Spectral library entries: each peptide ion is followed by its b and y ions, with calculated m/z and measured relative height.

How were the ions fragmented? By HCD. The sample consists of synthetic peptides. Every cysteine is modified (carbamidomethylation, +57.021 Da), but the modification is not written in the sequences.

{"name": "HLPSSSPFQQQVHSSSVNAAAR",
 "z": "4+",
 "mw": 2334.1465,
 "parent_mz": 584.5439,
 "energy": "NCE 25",
 "msms": [[175.119, 4, "y1+"], [251.150, 22, "b2+"], [317.193, 4, "y3+"], [353.680, 4, "b7++"], [388.230, 5, "y4+"], [435.235, 5, "b4+"], [500.252, 6, "y10++"], [502.273, 22, "y5+"], [522.267, 5, "b5+"], [549.786, 6, "y11++"], [555.272, 5, "b10++"], [576.292, 100, "y16+++"], [578.945, 6, "b16+++"], [605.303, 12, "y17+++"], [609.299, 40, "b6+"], [668.836, 12, "b12++"], [677.845, 28, "y13++"], [695.675, 5, "y20+++"], [733.370, 35, "y21+++"], [741.874, 41, "y14++"], [815.408, 25, "y15++"], [824.397, 17, "b15++"], [853.420, 5, "b8+"], [863.935, 42, "y16++"], [999.497, 7, "y10+"]]}

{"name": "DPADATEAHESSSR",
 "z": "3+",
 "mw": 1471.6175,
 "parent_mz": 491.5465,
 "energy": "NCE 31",
 "msms": [[175.119, 7, "y1+"], [213.087, 48, "b2+"], [284.124, 34, "b3+"], [349.183, 9, "y3+"], [351.662, 39, "y6++"], [387.180, 26, "y7++"], [399.151, 20, "b4+"], [436.215, 37, "y4+"], [451.702, 22, "y8++"], [470.188, 9, "b5+"], [502.226, 67, "y9++"], [537.744, 56, "y10++"], [565.258, 58, "y5+"], [595.258, 100, "y11++"], [630.776, 78, "y12++"], [702.317, 51, "y6+"], [773.354, 48, "y7+"], [902.396, 25, "y8+"], [1003.444, 10, "y9+"]]}

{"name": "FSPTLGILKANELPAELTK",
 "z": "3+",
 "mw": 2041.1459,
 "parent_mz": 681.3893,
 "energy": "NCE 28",
 "msms": [[147.113, 6, "y1+"], [235.108, 36, "b2+"], [248.160, 9, "y2+"], [329.692, 15, "y6++"], [332.160, 1, "b3+"], [361.245, 7, "y3+"], [386.234, 2, "y7++"], [433.208, 4, "b4+"], [490.287, 3, "y4+"], [546.292, 6, "b5+"], [561.324, 3, "y5+"], [607.343, 15, "y11++"], [636.353, 2, "b12++"], [658.377, 79, "y6+"], [663.885, 22, "y12++"], [716.398, 2, "b7+"], [720.427, 11, "y13++"], [748.938, 100, "y14++"], [771.461, 14, "y7+"], [805.480, 74, "y15++"], [829.482, 1, "b8+"], [856.004, 45, "y16++"], [900.504, 8, "y8+"], [904.530, 91, "y17++"], [948.046, 12, "y18++"], [948.527, 11, "b18++"], [1014.547, 9, "y9+"], [1085.584, 15, "y10+"], [1213.679, 6, "y11+"], [1326.763, 3, "y12+"]]}

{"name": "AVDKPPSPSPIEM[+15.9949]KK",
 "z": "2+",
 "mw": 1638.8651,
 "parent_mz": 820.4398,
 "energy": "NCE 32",
 "msms": [[147.113, 5, "y1+"], [171.113, 11, "b2+"], [275.208, 6, "y2+"], [286.140, 16, "b3+"], [414.235, 9, "b4+"], [422.243, 7, "y3+"], [511.287, 14, "b5+"], [551.286, 3, "y4+"], [565.300, 5, "y10++"], [613.826, 75, "y11++"], [677.874, 17, "y12++"], [695.372, 5, "b7+"], [735.387, 7, "y13++"], [761.423, 10, "y6+"], [848.455, 2, "y7+"], [879.457, 3, "b9+"], [945.507, 16, "y8+"], [1032.539, 11, "y9+"], [1089.594, 2, "b11+"], [1129.592, 28, "y10+"], [1218.636, 4, "b12+"], [1226.645, 100, "y11+"], [1493.767, 2, "b14+"]]}

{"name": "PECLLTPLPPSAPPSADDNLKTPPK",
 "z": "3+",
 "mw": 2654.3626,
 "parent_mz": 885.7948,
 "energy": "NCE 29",
 "msms": [[147.113, 5, "y1+"], [171.113, 3, "y3++"], [227.103, 4, "b2+"], [244.166, 9, "y2+"], [341.218, 40, "y3+"], [387.133, 13, "b3+"], [442.266, 5, "y4+"], [500.217, 14, "b4+"], [613.301, 17, "b5+"], [641.836, 15, "y12++"], [690.362, 79, "y13++"], [714.349, 21, "b6+"], [725.880, 4, "y14++"], [811.402, 16, "b7+"], [817.923, 31, "y16++"], [866.449, 100, "y17++"], [912.515, 7, "y8+"], [924.486, 28, "b8+"], [971.518, 11, "y19++"], [1021.539, 34, "b9+"], [1022.042, 11, "y20++"], [1276.661, 13, "b12+"], [1282.664, 20, "y12+"], [1379.717, 24, "y13+"], [1537.786, 5, "y15+"], [1634.838, 6, "y16+"]]}

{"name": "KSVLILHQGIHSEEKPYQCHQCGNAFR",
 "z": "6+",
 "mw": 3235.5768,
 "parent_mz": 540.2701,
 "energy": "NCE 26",
 "msms": [[175.119, 30, "y1+"], [216.134, 3, "b2+"], [315.203, 9, "b3+"], [322.187, 45, "y2+"], [362.663, 11, "y6++"], [393.224, 55, "y3+"], [396.261, 13, "b7++"], [409.584, 25, "b11+++"], [426.693, 75, "y7++"], [428.287, 46, "b4+"], [438.594, 4, "b12+++"], [460.290, 8, "b8++"], [488.801, 14, "b9++"], [495.222, 7, "y8++"], [507.267, 40, "y4+"], [513.219, 38, "y12+++"], [524.623, 5, "b14+++"], [541.371, 50, "b5+"], [545.343, 23, "b10++"], [555.917, 5, "y13+++"], [564.289, 100, "y5+"], [567.321, 7, "b15+++"], [575.237, 17, "y9++"], [598.931, 11, "y14+++"], [639.267, 12, "y10++"], [654.455, 16, "b6+"], [670.956, 69, "y16+++"], [716.643, 6, "y17+++"], [720.798, 7, "y11++"], [724.320, 52, "y6+"], [750.056, 5, "b19+++"], [769.325, 31, "y12++"], [773.344, 8, "y19+++"], [786.431, 7, "b14++"], [816.031, 15, "y20+++"], [852.378, 11, "y7+"], [861.717, 8, "y21+++"], [899.412, 7, "y22+++"]]}

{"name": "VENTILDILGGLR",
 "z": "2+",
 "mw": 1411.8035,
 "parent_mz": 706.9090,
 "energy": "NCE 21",
 "msms": [[175.119, 6, "y1+"], [229.118, 17, "b2+"], [402.246, 26, "y4+"], [444.209, 13, "b4+"], [515.330, 14, "y5+"], [557.293, 32, "b5+"], [592.854, 16, "y11++"], [670.377, 9, "b6+"], [743.441, 25, "y7+"], [856.525, 100, "y8+"], [969.609, 21, "y9+"], [1184.700, 21, "y11+"]]}

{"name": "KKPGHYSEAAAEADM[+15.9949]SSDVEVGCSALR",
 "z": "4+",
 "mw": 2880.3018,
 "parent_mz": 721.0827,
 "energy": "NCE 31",
 "msms": [[129.102, 11, "b2++"], [175.119, 16, "y1+"], [257.197, 5, "b2+"], [288.203, 5, "y2+"], [303.655, 4, "y5++"], [332.166, 7, "y6++"], [359.240, 6, "y3+"], [381.700, 5, "y7++"], [446.272, 16, "y4+"], [485.900, 2, "b14+++"], [499.756, 5, "b9++"], [534.912, 5, "b15+++"], [535.275, 8, "b10++"], [563.923, 3, "b16+++"], [570.793, 7, "b11++"], [606.303, 19, "y5+"], [631.276, 6, "b18+++"], [635.315, 17, "b12++"], [663.324, 100, "y6+"], [670.833, 24, "b13++"], [707.313, 3, "b20+++"], [728.347, 26, "b14++"], [762.393, 45, "y7+"], [801.865, 16, "b15++"], [845.380, 5, "b16++"], [888.896, 4, "b17++"], [891.435, 41, "y8+"], [918.410, 3, "y26+++"], [946.410, 34, "b18++"], [990.504, 7, "y9+"], [995.944, 10, "b19++"], [1060.465, 16, "b20++"], [1069.542, 3, "b10+"], [1105.531, 8, "y10+"]]}

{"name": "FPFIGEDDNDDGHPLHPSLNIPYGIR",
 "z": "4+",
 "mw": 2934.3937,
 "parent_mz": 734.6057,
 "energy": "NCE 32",
 "msms": [[175.119, 10, "y1+"], [245.128, 37, "b2+"], [303.174, 14, "y5++"], [345.224, 5, "y3+"], [392.197, 15, "b3+"], [505.281, 7, "b4+"], [508.288, 10, "y4+"], [565.322, 14, "y10++"], [595.985, 11, "y16+++"], [605.341, 100, "y5+"], [633.851, 4, "y11++"], [664.290, 2, "b18+++"], [710.684, 2, "y19+++"], [718.425, 9, "y6+"], [730.292, 3, "b13++"], [738.920, 14, "y13++"], [806.372, 6, "b7+"], [811.047, 9, "y22+++"], [832.468, 16, "y7+"], [835.360, 3, "b15++"], [835.960, 5, "y15++"], [848.742, 2, "y23+++"], [864.399, 2, "b23+++"], [893.473, 26, "y16++"], [903.890, 9, "b16++"], [921.399, 5, "b8+"], [945.552, 10, "y8+"], [950.987, 4, "y17++"], [1008.008, 3, "y18++"], [1032.584, 6, "y9+"], [1065.522, 3, "y19++"], [1109.495, 4, "b20++"], [1123.035, 3, "y20++"], [1129.636, 24, "y10+"], [1216.067, 8, "y22++"], [1265.496, 3, "b11+"], [1266.695, 4, "y11+"]]}

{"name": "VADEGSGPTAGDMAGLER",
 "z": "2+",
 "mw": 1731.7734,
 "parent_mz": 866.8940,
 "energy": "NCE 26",
 "msms": [[171.113, 7, "b2+"], [175.119, 9, "y1+"], [286.140, 18, "b3+"], [304.162, 16, "y2+"], [415.182, 15, "b4+"], [417.246, 3, "y3+"], [472.204, 9, "b5+"], [474.267, 26, "y4+"], [545.304, 17, "y5+"], [559.236, 18, "b6+"], [587.780, 7, "y12++"], [616.257, 18, "b7+"], [631.296, 5, "y13++"], [659.806, 12, "y14++"], [676.345, 21, "y6+"], [724.328, 17, "y15++"], [781.841, 21, "y16++"], [791.372, 10, "y7+"], [814.358, 8, "b9+"], [817.360, 12, "y17++"], [848.393, 100, "y8+"], [885.395, 18, "b10+"], [919.430, 38, "y9+"], [942.416, 1, "b11+"], [1020.478, 9, "y10+"], [1057.443, 5, "b12+"], [1117.531, 81, "y11+"], [1174.552, 71, "y12+"], [1188.484, 4, "b13+"], [1259.521, 5, "b14+"], [1261.584, 32, "y13+"], [1318.606, 40, "y14+"], [1429.626, 4, "b16+"], [1447.648, 4, "y15+"], [1562.675, 3, "y16+"]]}

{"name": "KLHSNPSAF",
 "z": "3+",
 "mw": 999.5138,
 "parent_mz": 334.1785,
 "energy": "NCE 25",
 "msms": [[166.086, 100, "y1+"], [237.123, 6, "y2+"], [290.664, 13, "b5++"], [339.190, 12, "b6++"], [382.706, 27, "b7++"], [418.225, 12, "b8++"], [580.320, 13, "b5+"], [764.405, 5, "b7+"]]}